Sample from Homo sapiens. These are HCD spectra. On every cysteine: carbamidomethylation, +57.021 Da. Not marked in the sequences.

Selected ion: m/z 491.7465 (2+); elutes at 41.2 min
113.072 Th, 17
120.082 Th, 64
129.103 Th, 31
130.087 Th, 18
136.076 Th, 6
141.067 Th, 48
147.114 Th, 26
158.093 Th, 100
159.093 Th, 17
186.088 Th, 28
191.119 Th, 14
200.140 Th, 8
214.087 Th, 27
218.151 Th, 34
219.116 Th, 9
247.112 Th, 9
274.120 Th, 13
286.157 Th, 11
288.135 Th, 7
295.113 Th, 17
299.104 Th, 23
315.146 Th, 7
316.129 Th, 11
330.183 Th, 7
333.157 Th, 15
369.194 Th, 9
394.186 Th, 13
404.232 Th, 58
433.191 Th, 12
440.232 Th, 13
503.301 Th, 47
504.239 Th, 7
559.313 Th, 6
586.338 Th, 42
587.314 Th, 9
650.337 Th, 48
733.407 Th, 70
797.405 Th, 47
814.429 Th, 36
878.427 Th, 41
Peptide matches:
* NAFM(ox)VWAK: high, 99%
Mods: oxidation on M4
Chemical formula: C46H67N11O11S
Calculated mass: 981.4742 Da
Matched intensity: 72%
Backbone bonds with an ion: 6 of 7
Observed mass: 981.478 Da
Matched peaks:
120.082: imm. F
129.103: y1-H2O
130.087: y1-NH3
147.114: y1
158.093: a2
159.093: imm. W
186.088: b2
191.119: int(AF-CO)
200.140: y2-H2O
218.151: y2
219.116: int(AF)
247.112: int(M(ox)V)
286.157: int(VW)
295.113: int(FM(ox))
315.146: b3-H2O
316.129: b3-NH3
333.157: b3
404.232: y3
433.191: int(M(ox)VW)
503.301: y4
586.338: y5-CH4SO
650.337: y5
733.407: y6-CH4SO
797.405: y6